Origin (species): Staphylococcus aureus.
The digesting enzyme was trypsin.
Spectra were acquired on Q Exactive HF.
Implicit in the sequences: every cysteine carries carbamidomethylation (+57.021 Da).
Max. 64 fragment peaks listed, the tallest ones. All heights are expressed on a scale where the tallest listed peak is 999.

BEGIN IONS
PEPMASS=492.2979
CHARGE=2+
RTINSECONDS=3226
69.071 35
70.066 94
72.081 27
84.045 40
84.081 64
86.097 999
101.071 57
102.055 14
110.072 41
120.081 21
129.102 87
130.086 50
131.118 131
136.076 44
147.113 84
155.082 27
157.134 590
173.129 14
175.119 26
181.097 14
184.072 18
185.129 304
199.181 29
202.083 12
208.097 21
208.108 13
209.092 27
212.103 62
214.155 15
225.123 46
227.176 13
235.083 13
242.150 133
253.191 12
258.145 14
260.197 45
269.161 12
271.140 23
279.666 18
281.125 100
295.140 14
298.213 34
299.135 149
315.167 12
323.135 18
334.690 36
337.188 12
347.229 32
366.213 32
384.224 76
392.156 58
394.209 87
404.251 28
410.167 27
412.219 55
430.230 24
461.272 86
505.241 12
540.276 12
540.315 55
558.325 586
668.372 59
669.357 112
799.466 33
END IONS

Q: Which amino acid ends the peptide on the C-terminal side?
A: K, that is, lysine.

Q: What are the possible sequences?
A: AIIQPGGSIK (confidence 99%)

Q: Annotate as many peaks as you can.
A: 86.097 imm L/I | 157.134 a2+ | 558.325 y6+ | 185.129 b2+ | 299.135 int(PGGS) | 242.150 int(IQ) | 669.357 y7-NH3+ | 70.066 imm P | 129.102 y1-H2O+ | 461.272 y5+ | 147.113 y1+ | 84.081 imm K-NH3 | 212.103 int(PGG) | 668.372 y7-H2O+ | 101.071 imm Q | 412.219 int(PGGSI) | 540.315 y6-H2O+ | 130.086 y1-NH3+ | 260.197 y2+ | 84.045 imm Q-NH3 | 334.690 y7-H2O++ | 298.213 b3+ | 799.466 y8+ | 347.229 y3+ | 199.181 int(II-CO) | 404.251 y4+ | 155.082 int(PG) | 279.666 y6++ | 184.072 int(GGS-H2O) | 214.155 int(IQ-CO) | 258.145 int(GSI) | 227.176 int(II) | 202.083 int(GGS) | 315.167 int(GGSI)

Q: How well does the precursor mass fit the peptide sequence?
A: Error +0.1 ppm vs. calculated m/z 492.2978.

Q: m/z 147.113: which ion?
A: m/z 147.113: y1+, the last residue (K), charge 1+.

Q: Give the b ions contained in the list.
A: b2 and b3.

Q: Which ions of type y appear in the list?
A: y1, y2, y3, y4, y5, y6 and y8.